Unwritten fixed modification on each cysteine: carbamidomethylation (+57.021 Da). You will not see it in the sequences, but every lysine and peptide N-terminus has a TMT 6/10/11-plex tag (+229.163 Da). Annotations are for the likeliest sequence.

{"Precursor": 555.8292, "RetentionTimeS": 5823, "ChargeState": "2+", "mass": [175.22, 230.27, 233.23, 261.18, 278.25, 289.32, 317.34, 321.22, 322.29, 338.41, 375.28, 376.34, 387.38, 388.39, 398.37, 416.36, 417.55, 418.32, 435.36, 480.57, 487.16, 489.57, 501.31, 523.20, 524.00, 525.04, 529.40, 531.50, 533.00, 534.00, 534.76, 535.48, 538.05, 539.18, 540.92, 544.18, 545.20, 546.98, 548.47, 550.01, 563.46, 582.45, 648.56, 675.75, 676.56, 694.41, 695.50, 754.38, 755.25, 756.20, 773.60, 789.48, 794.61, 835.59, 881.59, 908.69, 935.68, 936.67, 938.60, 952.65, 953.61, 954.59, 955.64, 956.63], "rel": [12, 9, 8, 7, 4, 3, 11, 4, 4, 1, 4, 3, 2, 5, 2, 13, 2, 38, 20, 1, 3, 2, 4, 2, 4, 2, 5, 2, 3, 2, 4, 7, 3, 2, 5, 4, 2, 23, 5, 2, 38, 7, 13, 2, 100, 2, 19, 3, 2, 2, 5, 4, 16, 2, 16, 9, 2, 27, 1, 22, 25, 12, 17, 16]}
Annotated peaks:
| m/z | ion |
|---|---|
| 175.22 | y(1)+ |
| 289.32 | a(1)+ |
| 317.34 | b(1)+ |
| 321.22 | y(2)-NH3+ |
| 388.39 | a(2)+ |
| 398.37 | b(2)-H2O+ |
| 416.36 | b(2)+ |
| 417.55 | b(2)+ isotope |
| 418.32 | y(3)-NH3+ |
| 435.36 | y(3)+ |
| 531.50 | y(4)-NH3+ |
| 535.48 | a(3)+ |
| 546.98 | precursor-H2O++ |
| 548.47 | y(4)+ |
| 563.46 | b(3)+ |
| 648.56 | a(4)+ |
| 676.56 | b(4)+ |
| 695.50 | y(5)+ |
| 773.60 | b(5)+ |
| 794.61 | y(6)+ |
| 908.69 | a(6)+ |
| 936.67 | b(6)+ |
Best match: SVFIPYR - very strong, 99%
Calculated monoisotopic mass: 1109.6436 Da | Precursor error: +0.2 ppm | Matched intensity: 62% | Taxon: Homo sapiens | Measured neutral mass: 1109.644 Da

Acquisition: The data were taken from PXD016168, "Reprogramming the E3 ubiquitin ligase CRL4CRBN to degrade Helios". The specimen is from Homo sapiens. The enzyme used for digestion was trypsin. The instrument was Orbitrap Fusion Lumos, and the fragmentation method was CID. MS2 resolution: low (0.5 m/z tolerance).